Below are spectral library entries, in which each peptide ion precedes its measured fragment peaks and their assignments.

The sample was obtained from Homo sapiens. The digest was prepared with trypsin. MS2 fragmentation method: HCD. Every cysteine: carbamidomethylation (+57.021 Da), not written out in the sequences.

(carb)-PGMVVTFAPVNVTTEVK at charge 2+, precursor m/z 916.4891
102.056 3 immonium E
104.054 5 immonium M
110.072 2
113.072 3 a1
120.081 15 immonium F
129.103 9 y1-H2O
130.087 4 y1-NH3
136.076 5
141.066 7 b1
147.113 6 y1
169.097 2 internal AP
169.134 3 internal PV-CO
173.129 1 internal VT-CO
175.119 4
183.150 1
197.129 4 internal PV
198.088 55 b2
201.124 5 internal VT
213.160 2
241.082 2
246.182 2 y2
253.130 39
276.134 4
300.192 3 internal VVT
301.133 14 a3
311.172 6 internal PVN
328.115 10
329.128 100 b3
331.126 4
346.125 4
375.225 3 y3
385.192 4
400.203 6 a4
410.241 5 internal PVNV
428.197 68 b4
430.196 3
441.201 9
459.210 6
476.274 3 y4
483.268 3
484.263 3
527.265 14 b5
558.282 5
577.319 7 y5
585.312 3
610.303 18 b6-H2O
628.318 4 b6
676.385 2 y6
741.371 4
757.366 8 b7-H2O
787.412 4
790.436 5 y7
812.427 3
910.435 1
986.553 41 y9
1057.592 28 y10
1177.541 5
1204.658 20 y11
1276.606 7
1305.705 27 y12
1375.673 4
1404.773 24 y13
1406.762 6
1503.836 6 y14
Probability correct: 0.99

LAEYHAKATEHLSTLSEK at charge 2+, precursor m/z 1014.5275
110.072 6 immonium H
126.055 3
129.102 16 y1-H2O
130.087 7 y1-NH3
136.076 3 immonium Y
138.055 9
147.113 9 y1
175.120 8
186.077 3
194.115 13
194.124 4
201.124 3
204.087 9
244.093 5
244.166 3
274.093 5
314.172 5 b3
345.141 3
363.188 9 y3
426.199 3
586.300 8 a5
603.347 18
614.297 10 b5
614.354 7
664.355 9 y6
685.331 11 b6
767.885 3 b14-H2O^2
776.411 11 y14^2
795.406 18
813.433 6 b7
813.903 5
833.436 6 b15^2
855.448 14
857.944 6 y15^2
858.443 10 y15^2 isotope
867.943 3 b16-H2O^2
877.456 5
883.466 31
914.498 3 y8
922.455 7
932.465 3 b17-H2O^2
941.477 7 b17^2
950.511 6
950.984 3
996.431 3
1003.125 3
1005.521 11 prec-H2O^2
1008.468 9
1008.799 12
1009.136 16
1009.467 10
1022.440 100
1026.450 5
1036.548 3
1144.588 6 y10
1189.564 7
1215.625 12 y11
1343.712 11 y12
1364.703 3 b12
1414.758 14 y13
1424.570 29
1425.572 32
1551.817 5 y14
1584.670 8
Probability correct: 0.99